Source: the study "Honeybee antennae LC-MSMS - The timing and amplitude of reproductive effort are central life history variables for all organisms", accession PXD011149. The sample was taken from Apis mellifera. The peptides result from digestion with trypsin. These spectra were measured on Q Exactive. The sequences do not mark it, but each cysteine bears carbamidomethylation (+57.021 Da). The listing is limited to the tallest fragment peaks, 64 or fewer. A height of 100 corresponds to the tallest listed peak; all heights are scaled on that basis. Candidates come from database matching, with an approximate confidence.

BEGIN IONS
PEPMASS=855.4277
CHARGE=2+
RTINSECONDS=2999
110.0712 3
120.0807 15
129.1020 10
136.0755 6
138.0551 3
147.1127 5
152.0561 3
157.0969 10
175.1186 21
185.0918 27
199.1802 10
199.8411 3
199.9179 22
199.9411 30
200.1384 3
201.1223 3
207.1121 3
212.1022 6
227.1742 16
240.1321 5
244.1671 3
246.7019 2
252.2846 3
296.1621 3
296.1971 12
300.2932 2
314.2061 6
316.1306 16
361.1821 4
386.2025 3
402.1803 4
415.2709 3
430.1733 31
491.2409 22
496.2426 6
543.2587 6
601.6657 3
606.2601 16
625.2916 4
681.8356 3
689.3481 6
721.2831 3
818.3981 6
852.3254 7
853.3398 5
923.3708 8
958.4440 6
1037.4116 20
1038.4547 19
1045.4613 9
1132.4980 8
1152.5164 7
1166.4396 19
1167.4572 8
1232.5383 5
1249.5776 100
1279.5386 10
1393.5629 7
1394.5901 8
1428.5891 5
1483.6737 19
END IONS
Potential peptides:
1) ILSFPNGYETQVGER: 99%
Modified residues: none; Chemical formula: C76H116N20O25; Theoretical neutral mass: 1708.8420 Da; Mass error: -0.7 ppm; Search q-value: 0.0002; Species: Apis mellifera; Order not fixed by the main ion series: N6-Y8, T10-V12, G13-E14
Ions assigned:
- y1, 175.1186
- y3, 361.1821
- y6, 689.3481
- y7, 818.3981
- y10, 1152.5164
- y11, 1249.5776
- y11²⁺, 625.2916
- y13, 1483.6737
- b2, 227.1742
- b3, 314.2061
- y11-NH3, 1232.5383
- b3-H2O, 296.1971
- a2, 199.1802
- internal-VG-CO, 129.1020
- internal-VG, 157.0969
- internal-LS, 201.1223
- internal-PN, 212.1022
- internal-TQVG, 386.2025
- imm F, 120.0807
- imm Y, 136.0755